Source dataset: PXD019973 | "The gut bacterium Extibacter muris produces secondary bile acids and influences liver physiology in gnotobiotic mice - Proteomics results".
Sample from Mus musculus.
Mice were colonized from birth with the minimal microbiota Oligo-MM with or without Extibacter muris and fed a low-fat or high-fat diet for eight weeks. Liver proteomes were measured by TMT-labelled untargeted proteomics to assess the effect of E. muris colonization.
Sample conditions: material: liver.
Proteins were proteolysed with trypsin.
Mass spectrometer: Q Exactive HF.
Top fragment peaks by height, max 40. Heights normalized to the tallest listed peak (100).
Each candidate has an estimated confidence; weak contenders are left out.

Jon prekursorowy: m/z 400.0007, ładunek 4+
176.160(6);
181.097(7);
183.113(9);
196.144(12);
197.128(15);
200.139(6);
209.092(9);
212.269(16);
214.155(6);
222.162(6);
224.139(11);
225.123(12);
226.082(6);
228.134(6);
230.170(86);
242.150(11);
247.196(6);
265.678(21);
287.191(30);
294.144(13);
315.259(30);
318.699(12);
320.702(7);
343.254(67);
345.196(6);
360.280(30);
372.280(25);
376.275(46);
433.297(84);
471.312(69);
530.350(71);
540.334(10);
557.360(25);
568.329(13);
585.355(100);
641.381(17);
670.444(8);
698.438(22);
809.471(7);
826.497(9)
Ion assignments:
376.275,y1
433.297,y2
530.350,y3
265.678,y3^2+
343.254,b1
471.312,b2
585.355,b3
698.438,b4
826.497,b5
641.381,y4-17
568.329,b3-17
809.471,b5-17
315.259,a1
557.360,a3
670.444,a4
200.139,internal NL-28
214.155,internal LQ-28
228.134,internal NL
242.150,internal LQ
230.170,tag ion
First choice: [TMT6plex]-LQNLQLQPGK[TMT6plex]
Certainty: 0.99
Modifications: a TMT 6/10/11-plex tag on the N-terminus and a TMT 6/10/11-plex tag on K10 | Elemental formula: C66[13C]8H127N17[15N]2O19 | Explained intensity: 74% | Backbone bonds with an ion: 8 of 9 | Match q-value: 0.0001 | Protein's organism: Mus musculus | Measured neutral mass: 1595.974 Da